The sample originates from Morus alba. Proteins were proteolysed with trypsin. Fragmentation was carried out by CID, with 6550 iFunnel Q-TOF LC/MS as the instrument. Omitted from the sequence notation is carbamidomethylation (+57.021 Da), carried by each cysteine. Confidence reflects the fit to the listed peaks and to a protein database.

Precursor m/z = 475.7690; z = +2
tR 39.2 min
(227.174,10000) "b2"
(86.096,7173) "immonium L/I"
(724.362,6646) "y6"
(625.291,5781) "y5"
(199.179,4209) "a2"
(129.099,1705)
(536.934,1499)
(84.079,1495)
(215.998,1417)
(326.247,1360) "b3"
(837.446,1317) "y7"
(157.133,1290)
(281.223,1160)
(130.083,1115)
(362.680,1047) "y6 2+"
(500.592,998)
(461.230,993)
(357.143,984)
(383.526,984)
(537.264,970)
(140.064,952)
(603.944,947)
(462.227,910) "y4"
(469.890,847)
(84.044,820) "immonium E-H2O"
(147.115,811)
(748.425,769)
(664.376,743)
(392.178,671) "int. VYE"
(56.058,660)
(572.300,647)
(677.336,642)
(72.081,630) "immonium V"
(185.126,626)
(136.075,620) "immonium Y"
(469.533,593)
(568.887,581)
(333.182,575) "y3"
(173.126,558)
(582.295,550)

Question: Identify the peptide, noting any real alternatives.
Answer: ILVYEASR
Certainty: 0.98